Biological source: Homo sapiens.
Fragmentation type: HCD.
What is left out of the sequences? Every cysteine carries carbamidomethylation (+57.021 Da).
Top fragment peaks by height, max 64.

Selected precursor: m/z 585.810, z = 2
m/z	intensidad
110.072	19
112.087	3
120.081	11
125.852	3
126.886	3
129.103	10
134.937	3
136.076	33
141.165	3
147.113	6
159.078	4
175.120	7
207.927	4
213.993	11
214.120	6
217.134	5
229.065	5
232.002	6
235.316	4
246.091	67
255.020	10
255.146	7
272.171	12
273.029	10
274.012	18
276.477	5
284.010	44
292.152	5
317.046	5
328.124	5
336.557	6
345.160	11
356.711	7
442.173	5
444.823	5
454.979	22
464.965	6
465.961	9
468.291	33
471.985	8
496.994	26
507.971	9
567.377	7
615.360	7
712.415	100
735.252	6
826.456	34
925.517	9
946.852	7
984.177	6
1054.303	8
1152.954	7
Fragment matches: 175.120 y1 +R, 272.171 y2 +P, 468.291 y4 +PV, 615.360 y5 +F, 712.415 y6 +P, 356.711 y6^2, 826.456 y7 +N, 925.517 y8 +V, 246.091 b2 +MN, 345.160 b3 +V, 255.146 y2-17, 229.065 b2-17, 442.173 b4-17, 214.120 internal-NV, 112.087 immonium R-17, 120.081 immonium F
Possible sequences:
1. MNVNPFPVPR: 0.99
Mods: none | Monoisotopic mass: 1169.6015 Da | Cleavages seen: 7 of 9 | Protein: Evolutionarily conserved signaling intermediate in Toll pathway, mitochondrial (ECSIT, Q9BQ95) | Protein's organism: Homo sapiens | Order taken from the database: M1-N2, P7-V8